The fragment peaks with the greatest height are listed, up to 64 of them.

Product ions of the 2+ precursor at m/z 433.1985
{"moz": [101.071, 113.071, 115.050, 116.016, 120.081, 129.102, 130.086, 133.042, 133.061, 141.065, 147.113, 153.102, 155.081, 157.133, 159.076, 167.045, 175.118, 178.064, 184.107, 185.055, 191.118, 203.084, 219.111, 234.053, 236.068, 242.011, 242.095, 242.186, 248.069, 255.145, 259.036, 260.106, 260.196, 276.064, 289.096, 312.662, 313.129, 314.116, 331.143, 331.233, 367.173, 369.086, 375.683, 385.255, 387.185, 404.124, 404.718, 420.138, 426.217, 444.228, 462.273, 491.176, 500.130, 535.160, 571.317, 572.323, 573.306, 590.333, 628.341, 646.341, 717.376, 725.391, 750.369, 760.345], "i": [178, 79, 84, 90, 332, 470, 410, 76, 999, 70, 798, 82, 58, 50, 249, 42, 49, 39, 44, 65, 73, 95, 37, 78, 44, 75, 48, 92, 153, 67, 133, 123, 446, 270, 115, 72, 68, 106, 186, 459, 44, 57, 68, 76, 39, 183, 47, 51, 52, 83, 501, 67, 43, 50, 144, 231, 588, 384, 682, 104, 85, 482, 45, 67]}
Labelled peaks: 101.071 is imm. Q; 129.102 is y1-H2O+; 130.086 is y1-NH3+; 133.042 is imm. C(cam); 147.113 is y1+; 242.186 is y2-H2O+; 248.069 is a2+; 260.196 is y2+; 276.064 is b2+; 331.143 is QMA internal; 331.233 is y3+; 367.173 is y6-NH3++; 375.683 is y6++; 404.124 is b3+; 420.138 is C[+57.0215]QM internal; 444.228 is QMAL internal; 462.273 is y4+; 491.176 is C[+57.0215]QMA internal; 535.160 is b4+; 573.306 is y5-NH3+; 590.333 is y5+; 750.369 is y6+
ID: DC[+57.0215]QMALK
Probability: 99%
Theoretical neutral mass: 864.3834 Da | Bond coverage: 6 of 6 | Stretches of unproven order: none

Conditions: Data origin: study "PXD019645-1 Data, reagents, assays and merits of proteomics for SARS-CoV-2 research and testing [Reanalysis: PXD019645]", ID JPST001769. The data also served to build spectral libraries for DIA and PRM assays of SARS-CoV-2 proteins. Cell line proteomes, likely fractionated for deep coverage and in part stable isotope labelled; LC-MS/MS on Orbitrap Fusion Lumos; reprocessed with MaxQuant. Protease: trypsin. The mass spectrometer used for acquisition was Orbitrap Fusion Lumos.